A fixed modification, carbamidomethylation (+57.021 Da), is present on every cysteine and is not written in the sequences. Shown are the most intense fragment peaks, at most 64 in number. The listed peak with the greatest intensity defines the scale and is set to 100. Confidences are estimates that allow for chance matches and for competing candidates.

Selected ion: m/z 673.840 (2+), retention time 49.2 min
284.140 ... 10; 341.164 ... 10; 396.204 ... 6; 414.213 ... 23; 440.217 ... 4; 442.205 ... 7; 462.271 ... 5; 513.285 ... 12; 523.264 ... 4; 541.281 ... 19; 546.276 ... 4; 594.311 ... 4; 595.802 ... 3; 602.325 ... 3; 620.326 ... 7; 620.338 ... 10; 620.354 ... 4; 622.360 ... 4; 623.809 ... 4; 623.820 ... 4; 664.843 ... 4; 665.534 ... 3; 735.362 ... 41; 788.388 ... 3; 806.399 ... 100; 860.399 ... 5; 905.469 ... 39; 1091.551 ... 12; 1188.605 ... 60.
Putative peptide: TGPWVAN(deam)SASTVR - almost certain
Mods: deamidation on N7
Elemental formula: C58H91N17O20
Calculated mass: 1345.6626 Da
Fragment matches: y4 462.27; y6 620.34; y7 735.36; y8 806.40; y9 905.47; y10 1091.55; y10^2 546.28; y11 1188.61; b4 442.21; b5 541.28; y6-H2O 602.33; y8-H2O 788.39; b5-H2O 523.26; b6-H2O 594.31; a4 414.21; a5 513.29; parent-H2O^2 664.84; int(PW) 284.14; int(GPW) 341.16

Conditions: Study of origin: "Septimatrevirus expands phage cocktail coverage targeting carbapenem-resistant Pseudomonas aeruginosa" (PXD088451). Peptides were produced with trypsin as the protease. Instrument | timsTOF HT.